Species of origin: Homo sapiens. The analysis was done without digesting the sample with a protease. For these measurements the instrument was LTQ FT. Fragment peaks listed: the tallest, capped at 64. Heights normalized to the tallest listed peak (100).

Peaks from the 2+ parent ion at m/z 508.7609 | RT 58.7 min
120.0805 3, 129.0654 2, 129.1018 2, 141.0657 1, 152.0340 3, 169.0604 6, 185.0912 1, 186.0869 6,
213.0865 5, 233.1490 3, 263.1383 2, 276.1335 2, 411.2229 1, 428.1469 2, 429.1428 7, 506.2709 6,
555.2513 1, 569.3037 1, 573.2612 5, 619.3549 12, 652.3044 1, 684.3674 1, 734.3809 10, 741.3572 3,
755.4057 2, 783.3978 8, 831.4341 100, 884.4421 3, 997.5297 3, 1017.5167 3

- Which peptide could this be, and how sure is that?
  GQPDISRPF
Match probability: 99%

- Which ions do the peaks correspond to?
  831.43  y7
619.35  y5
734.38  y6
506.27  y4
186.09  b2
169.06  b2-NH3
213.09  int(PD)
120.08  imm(F)
263.14  y2
569.30  int(PDISR)
185.09  int(PD-CO)